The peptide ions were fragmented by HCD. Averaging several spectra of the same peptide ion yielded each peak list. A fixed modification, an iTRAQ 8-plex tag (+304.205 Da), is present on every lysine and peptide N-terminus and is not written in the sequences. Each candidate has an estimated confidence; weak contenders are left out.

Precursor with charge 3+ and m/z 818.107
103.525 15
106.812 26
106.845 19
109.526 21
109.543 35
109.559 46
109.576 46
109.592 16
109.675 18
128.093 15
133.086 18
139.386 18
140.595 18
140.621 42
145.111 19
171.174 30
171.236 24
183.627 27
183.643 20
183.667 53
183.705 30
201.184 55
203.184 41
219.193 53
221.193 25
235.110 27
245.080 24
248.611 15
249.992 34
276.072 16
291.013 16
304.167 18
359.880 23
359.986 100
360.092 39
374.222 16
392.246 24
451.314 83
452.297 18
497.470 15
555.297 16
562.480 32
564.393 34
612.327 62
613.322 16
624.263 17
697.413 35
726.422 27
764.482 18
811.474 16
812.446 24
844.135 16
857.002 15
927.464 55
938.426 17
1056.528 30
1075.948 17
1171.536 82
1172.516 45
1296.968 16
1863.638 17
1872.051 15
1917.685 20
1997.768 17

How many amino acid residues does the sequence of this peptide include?
A total of 17 residues.

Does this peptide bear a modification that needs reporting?
None.

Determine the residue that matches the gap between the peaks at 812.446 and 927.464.
The match is aspartate (D): gap 115.018, residue mass 115.027.

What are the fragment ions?
374.222	y4-NH3++
392.246	b1
451.314	y1
555.297	b2
564.393	y2
612.327	b3
613.322	b3 isotope
764.482	y4
812.446	b5
927.464	b6
1056.528	b7
1171.536	b8

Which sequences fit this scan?
SYGLSDEDFSAVIEALK (confident)

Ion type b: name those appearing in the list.
b1, b2, b3, b5, b6, b7 and b8.